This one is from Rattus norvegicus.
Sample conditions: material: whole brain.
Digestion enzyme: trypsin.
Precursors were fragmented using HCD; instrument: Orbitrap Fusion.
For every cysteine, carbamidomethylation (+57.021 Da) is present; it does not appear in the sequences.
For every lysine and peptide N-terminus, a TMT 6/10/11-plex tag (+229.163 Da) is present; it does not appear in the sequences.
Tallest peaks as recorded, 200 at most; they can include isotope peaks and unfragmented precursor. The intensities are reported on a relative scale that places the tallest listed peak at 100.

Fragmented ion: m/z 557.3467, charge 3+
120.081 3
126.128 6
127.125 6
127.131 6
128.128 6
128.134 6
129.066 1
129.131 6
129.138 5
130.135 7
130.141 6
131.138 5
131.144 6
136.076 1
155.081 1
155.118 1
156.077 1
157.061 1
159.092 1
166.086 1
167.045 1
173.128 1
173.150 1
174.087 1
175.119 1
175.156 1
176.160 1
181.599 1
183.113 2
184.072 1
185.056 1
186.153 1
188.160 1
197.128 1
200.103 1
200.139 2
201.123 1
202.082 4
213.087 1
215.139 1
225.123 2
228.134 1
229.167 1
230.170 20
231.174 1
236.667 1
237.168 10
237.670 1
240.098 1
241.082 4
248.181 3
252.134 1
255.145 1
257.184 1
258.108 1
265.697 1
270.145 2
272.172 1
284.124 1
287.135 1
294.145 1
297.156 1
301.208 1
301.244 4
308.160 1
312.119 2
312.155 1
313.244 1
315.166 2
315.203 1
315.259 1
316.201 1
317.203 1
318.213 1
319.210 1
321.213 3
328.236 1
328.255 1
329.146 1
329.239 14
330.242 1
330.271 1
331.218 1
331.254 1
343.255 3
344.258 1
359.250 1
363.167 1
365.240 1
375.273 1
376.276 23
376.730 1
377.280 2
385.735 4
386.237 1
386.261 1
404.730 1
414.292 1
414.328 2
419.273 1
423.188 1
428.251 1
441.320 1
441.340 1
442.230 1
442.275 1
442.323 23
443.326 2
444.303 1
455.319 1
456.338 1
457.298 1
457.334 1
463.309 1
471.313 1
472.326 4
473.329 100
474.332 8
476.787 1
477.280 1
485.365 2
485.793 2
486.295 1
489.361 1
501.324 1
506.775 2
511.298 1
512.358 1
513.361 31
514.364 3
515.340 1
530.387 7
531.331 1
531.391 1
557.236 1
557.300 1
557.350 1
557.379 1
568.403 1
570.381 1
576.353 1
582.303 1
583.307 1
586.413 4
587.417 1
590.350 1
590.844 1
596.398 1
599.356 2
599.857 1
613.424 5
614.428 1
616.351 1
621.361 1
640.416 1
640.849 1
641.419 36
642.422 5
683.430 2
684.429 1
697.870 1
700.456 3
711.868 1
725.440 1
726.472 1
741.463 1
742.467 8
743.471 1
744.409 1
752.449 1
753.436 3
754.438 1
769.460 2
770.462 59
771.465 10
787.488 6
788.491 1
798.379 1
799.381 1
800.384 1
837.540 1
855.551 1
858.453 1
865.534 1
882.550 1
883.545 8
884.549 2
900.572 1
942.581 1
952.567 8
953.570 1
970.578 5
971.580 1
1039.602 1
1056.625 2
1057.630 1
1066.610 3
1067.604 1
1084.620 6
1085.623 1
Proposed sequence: VIAQELSNLPK
Estimated probability: 0.99
Mods: only the fixed ones | Molecular formula: C70[13C]8H134N16[15N]2O21 | Mass error: +0.2 ppm | Share of listed intensity explained: 83% | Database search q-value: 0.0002 | Taxon: Rattus norvegicus | Stretches of unproven order: none
Peak identities: 473.329: y2, 770.462: b5, 641.419: b4, 513.361: b3, 376.276: y1, 442.323: b2, 230.170: cleaved tag, 329.239: b1, 771.465: b5 isotope, 237.168: y2++, 474.332: y2 isotope, 883.545: b6, 952.567: b7-H2O, 742.467: a5, 130.135: reporter ion, 126.128: reporter ion, 127.125: reporter ion, 128.128: reporter ion, 127.131: reporter ion, 128.134: reporter ion, 129.131: reporter ion, 787.488: y5, 1084.620: b8, 131.144: reporter ion, 130.141: reporter ion, 129.138: reporter ion, 970.578: b7, 131.138: reporter ion, 642.422: b4 isotope, 613.424: a4, 301.244: a1, 586.413: y3, 202.082: SN internal, 385.735: y5-NH3++, 700.456: y4, 514.364: b3 isotope, 753.436: b5-NH3, 1066.610: b8-H2O, 200.139: NL-CO internal, 443.326: b2 isotope, 315.166: LSN internal, 377.280: y1 isotope, 683.430: y4-NH3, 414.328: a2, 485.365: a3, 183.113: LS-H2O internal, 884.549: b6 isotope, 1056.625: a8, 953.570: b7-H2O isotope, 258.108: QE internal, 855.551: a6, 201.123: LS internal, 743.471: a5 isotope, 1085.623: b8 isotope, 971.580: b7 isotope, 200.103: AQ internal, 557.350: parent+++, 752.449: b5-H2O, 228.134: NL internal, 297.156: LSN-H2O internal, 788.491: y5 isotope, 231.174: cleaved tag isotope, 329.146: AQE internal, 237.670: y2++ isotope, 330.242: b1 isotope, 455.319: y2-H2O, 942.581: a7, 184.072: SN-H2O internal, 614.428: a4 isotope, 240.098: QE-H2O internal, 386.237: y5-NH3++ isotope, 428.251: LSNL internal, 568.403: y3-H2O, 442.275: y6-NH3++, 900.572: y6, 865.534: b6-H2O, 174.087: SN-CO internal, 684.429: y4-NH3 isotope, 1057.630: a8 isotope, 173.128: LS-CO internal, 442.230: IAQE internal, 587.417: y3 isotope, 359.250: y1-NH3, 754.438: b5-NH3 isotope